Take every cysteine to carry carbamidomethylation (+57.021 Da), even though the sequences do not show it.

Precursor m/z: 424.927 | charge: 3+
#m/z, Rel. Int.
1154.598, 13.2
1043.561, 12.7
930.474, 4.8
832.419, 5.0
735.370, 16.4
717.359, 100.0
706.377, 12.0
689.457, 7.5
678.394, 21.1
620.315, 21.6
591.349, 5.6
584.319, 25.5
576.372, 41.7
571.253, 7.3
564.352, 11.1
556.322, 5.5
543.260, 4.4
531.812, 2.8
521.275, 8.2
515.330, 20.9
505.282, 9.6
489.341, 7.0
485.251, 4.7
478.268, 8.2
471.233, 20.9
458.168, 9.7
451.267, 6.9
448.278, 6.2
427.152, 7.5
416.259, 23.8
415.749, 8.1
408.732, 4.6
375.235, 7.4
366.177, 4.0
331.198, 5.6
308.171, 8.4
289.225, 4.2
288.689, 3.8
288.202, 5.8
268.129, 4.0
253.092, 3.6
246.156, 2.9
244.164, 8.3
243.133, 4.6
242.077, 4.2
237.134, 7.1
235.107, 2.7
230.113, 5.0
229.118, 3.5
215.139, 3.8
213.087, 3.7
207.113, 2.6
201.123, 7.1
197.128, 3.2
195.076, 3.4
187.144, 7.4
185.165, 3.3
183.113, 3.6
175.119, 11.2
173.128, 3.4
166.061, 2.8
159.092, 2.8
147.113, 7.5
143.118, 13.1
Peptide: VHAYIISSLK(+14.02)K
Chance of being right: 80%
Could also be: VHAYIISSLKK(+14.02) [5%]
Too few site-determining ions to place the modification firmly.
Neutral mass: 1271.759 Da
Labelled peaks for the first candidate: y1 = 147.113, b2 = 237.134, y5²⁺ = 288.689, y2 = 289.225, b3 = 308.171, b4 = 471.233, internal-HAYI = 485.251, y4 = 489.341, a5 = 556.322, y5 = 576.372, b5 = 584.319, y6 = 689.457

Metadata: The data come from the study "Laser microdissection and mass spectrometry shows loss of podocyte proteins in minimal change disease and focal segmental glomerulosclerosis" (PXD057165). Sampled organism(s): Homo sapiens. Recorded for this sample: material: kidney glomeruli (laser-microdissected, FFPE biopsy); clinical group: membranous nephropathy. Cleaved with trypsin. Source instrument: Q Exactive.